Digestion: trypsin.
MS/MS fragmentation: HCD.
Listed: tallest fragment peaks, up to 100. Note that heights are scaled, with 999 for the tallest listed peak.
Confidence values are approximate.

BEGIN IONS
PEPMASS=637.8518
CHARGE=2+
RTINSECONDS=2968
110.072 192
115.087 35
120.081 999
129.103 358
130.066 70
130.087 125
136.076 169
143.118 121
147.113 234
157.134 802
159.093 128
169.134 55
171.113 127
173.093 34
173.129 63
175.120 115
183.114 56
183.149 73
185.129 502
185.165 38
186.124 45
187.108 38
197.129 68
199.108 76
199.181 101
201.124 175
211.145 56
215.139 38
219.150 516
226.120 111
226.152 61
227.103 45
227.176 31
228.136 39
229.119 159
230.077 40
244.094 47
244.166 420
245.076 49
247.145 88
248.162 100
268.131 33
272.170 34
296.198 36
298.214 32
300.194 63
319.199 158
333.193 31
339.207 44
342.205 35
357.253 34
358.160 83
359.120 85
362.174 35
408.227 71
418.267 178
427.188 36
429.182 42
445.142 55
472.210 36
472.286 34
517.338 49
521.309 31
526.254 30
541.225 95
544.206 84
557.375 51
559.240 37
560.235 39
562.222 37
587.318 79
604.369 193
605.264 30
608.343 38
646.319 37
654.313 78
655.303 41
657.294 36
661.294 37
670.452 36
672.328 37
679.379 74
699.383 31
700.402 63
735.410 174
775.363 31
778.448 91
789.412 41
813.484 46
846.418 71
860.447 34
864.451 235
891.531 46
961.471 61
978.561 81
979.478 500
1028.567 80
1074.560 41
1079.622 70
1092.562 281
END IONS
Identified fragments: 147.113 y1 | 244.166 y2 | 357.253 y3 | 557.375 y5 | 670.452 y6 | 1028.567 y9 | 247.145 b2 | 362.174 b3 | 605.264 b5 | 129.103 y1-H2O | 130.087 y1-NH3 | 219.150 a2 | 359.120 int DNE | 120.081 F immonium
Proposed sequence: FVDNEISLIPK (confidence 99%)
Theoretical neutral mass: 1273.6918 Da
Mass error: -2.2 ppm
Matched intensity: 28%
Bonds covered: 7 of 10
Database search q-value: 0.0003
Neutral mass: 1273.689 Da
Order taken from the database: F1-V2, N4-E5, S7-L8
Another precursor seems to contribute: ALLDEMSVVATK, 2+, precursor 638.84. Ions: 185.129 b2 | 248.162 y2 | 298.214 b3 | 319.199 y3 | 418.267 y4 | 517.338 y5 | 604.369 y6 | 735.410 y7 | 864.451 y8 | 979.478 y9 | 1092.562 y10